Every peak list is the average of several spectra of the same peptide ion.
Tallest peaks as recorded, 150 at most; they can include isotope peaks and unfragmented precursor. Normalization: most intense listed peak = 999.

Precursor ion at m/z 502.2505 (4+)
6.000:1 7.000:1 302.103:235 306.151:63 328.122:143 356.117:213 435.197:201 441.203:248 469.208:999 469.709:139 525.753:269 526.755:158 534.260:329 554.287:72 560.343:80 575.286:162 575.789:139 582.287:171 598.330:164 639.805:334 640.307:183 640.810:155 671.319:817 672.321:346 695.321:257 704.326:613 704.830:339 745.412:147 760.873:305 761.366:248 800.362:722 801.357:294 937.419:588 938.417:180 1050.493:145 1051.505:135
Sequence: WDALLEEVIHEHVEMR
Confidence in the match: 99%
Next best: none found
Chemical formula: C89H136N24O27S
Theoretical neutral mass: 2004.9727 Da
Explained intensity: 85%
Cleavages seen: 12 of 15
Protein: Cytochrome P450 71C3 (CYP71C3, P93703)
Species: Zea mays
Order taken from the database: W1-D2, A3-L4, M15-R16
Peak identities:
- 306.151: y2
- 435.197: y3
- 534.260: y4
- 671.319: y5
- 800.362: y6
- 937.419: y7
- 469.208: y7++
- 1050.493: y8
- 525.753: y8++
- 575.286: y9++
- 639.805: y10++
- 704.326: y11++
- 760.873: y12++
- 302.103: b2
- 695.321: y11-H2O++
- 469.709: y7++ isotope
- 575.789: y9++ isotope
- 640.307: y10++ isotope
- 640.810: y10++ 2nd isotope
- 672.321: y5 isotope
- 704.830: y11++ isotope
- 761.366: y12++ isotope
- 801.357: y6 isotope
- 938.417: y7 isotope
- 1051.505: y8 isotope

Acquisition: The biological material was derived from Zea mays. The data were collected using CID fragmentation.